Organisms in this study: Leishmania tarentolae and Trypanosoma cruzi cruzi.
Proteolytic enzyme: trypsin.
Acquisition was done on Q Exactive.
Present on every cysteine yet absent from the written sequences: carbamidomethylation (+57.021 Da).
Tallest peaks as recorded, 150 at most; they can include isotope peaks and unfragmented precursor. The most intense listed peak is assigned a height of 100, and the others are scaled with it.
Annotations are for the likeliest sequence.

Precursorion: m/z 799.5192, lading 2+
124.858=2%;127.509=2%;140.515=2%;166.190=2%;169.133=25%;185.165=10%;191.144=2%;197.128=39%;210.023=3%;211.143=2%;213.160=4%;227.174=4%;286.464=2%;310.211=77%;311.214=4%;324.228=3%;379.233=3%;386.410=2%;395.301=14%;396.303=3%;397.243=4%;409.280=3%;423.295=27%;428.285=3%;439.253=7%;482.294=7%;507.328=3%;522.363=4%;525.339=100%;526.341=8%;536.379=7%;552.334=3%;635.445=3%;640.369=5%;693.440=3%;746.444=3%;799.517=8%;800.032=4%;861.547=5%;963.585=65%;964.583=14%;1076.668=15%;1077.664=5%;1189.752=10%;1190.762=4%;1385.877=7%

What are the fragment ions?
| m/z | ion |
|---|---|
| 428.29 | y4 |
| 525.34 | y5 |
| 640.37 | y6 |
| 963.59 | y9 |
| 482.29 | y9 2+ |
| 1076.67 | y10 |
| 1189.75 | y11 |
| 1385.88 | y13 |
| 693.44 | y13 2+ |
| 213.16 | b2 |
| 310.21 | b3 |
| 409.28 | b4 |
| 522.36 | b5 |
| 635.45 | b6 |
| 185.17 | a2 |
| 799.52 | parent 2+ |
| 169.13 | internal VP-CO |
| 197.13 | internal VP |
| 211.14 | internal LP |
| 227.17 | internal LL |
| 324.23 | internal LLP |
| 379.23 | internal PPIA |
| 423.30 | internal PVLL |
| 439.25 | internal PLLD |
| 311.21 | b3 M+1 |
| 526.34 | y5 M+1 |
| 964.58 | y9 M+1 |
| 1077.66 | y10 M+1 |
| 1190.76 | y11 M+1 |

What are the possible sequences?
LVPVLLPLLDPPIAK
How sure: secure
Other candidates: none

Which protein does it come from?
Manganese/iron superoxide dismutase C-terminal domain-containing protein (C3747_356g14, A0A2V2V2M4, Trypanosoma cruzi), residues 26 to 40; number of other genes with the same peptide: 3.

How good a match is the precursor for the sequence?
The m/z should be 799.5182 in theory, so the error is +1.2 ppm.

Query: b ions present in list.
b2, b3, b4, b5 and b6.

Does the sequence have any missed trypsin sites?
None were missed.